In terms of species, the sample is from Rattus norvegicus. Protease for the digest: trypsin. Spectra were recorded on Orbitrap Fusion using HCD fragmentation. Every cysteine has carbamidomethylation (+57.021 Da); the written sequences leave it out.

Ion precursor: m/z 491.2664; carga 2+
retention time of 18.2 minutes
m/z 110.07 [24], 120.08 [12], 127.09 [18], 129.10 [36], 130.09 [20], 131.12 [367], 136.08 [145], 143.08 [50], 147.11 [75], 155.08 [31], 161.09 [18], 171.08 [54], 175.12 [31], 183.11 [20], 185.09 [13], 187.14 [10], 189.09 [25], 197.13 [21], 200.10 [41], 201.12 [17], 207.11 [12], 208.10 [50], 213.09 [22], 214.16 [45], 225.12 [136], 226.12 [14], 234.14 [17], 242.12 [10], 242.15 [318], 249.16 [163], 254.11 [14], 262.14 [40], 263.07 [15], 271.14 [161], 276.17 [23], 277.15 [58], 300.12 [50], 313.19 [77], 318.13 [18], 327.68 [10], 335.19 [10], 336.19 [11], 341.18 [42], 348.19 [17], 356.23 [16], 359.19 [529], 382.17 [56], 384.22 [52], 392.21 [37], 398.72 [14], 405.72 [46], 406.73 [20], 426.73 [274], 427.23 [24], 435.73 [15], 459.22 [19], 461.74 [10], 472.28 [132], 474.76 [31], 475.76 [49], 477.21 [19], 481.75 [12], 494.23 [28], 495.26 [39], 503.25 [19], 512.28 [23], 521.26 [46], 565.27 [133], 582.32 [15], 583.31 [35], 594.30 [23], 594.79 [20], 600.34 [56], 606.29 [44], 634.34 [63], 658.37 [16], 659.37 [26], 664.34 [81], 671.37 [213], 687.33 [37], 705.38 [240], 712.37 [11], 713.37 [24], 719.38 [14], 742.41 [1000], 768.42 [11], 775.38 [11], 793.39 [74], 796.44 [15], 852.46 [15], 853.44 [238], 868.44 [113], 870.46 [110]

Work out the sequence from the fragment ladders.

A neutral mass of 980.518 Da follows from the precursor at m/z 491.2664 with charge 2+.

Here is the y series, read from the C-terminus and starting from water plus a proton (19.018):
y1 147.11: +128.09 = K
y2 234.14: +87.03 = S
y3 335.19: +101.05 = T
y4 392.21: +57.02 = G
y5 521.26: +129.05 = E
y6 634.34: +113.08 = L/I
y7 705.38: +71.04 = A
y8 868.44: +163.06 = Y
Between the last y ion and the whole peptide (MH+): 113.09 = L/I

Starting from a proton (1.007), the b series reads from the N-terminus:
b2 277.15: +276.14 = a gap consistent with L/I + Y
b3 348.19: +71.04 = A

The matched peptide reads IYAIEGTSK and has a calculated mass of 980.518 Da. The mass differences alone cannot distinguish L from I.

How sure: 99%
Fragment annotation: 147.11 y1, 234.14 y2, 335.19 y3, 392.21 y4, 521.26 y5, 634.34 y6, 705.38 y7, 868.44 y8, 277.15 b2, 348.19 b3, 129.10 y1-H2O, 130.09 y1-NH3, 503.25 y5-H2O, 249.16 a2, 136.08 Imm-Y